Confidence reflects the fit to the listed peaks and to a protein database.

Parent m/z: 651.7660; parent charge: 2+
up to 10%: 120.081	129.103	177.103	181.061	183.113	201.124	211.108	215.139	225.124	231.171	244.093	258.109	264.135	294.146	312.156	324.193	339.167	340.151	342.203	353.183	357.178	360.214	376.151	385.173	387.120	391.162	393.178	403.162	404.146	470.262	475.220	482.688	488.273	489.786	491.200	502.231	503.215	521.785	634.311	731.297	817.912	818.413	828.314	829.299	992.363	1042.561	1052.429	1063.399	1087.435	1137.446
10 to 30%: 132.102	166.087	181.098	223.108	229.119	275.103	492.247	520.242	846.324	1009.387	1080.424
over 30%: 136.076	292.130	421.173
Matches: {"NTERDDDYAGF": 0.99}
Modifications: none | Calculated monoisotopic mass: 1301.5160 Da | Matched intensity: 42% | Bonds covered: 6 of 10 | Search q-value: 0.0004 | From protein: Thrombospondin-1 (THBS1, P07996) | Protein positions: 1015-1025 | Species: Homo sapiens | Measured neutral mass: 1301.517 Da | Specificity: one end was not made by the enzyme | Order taken from the database: N1-T2, E3-D6
Fragment matches: 120.08 [immonium F], 136.08 [immonium Y], 166.09 [y1], 223.11 [y2], 292.13 [int YAG], 294.15 [y3], 731.30 [b6], 828.31 [b7-H2O], 829.30 [b7-NH3], 846.32 [b7], 992.36 [b8-NH3], 1009.39 [b8], 1052.43 [a9], 1063.40 [b9-NH3], 1080.42 [b9], 1087.44 [y9], 1137.45 [b10]

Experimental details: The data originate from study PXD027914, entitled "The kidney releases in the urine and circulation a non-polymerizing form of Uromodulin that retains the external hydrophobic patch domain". The sample material stems from Homo sapiens. The sample: method: Orbitrap Fusion Lumos, chymotrypsin digest, EThcD. The proteins were cleaved with chymotrypsin. Fragmentation technique: HCD.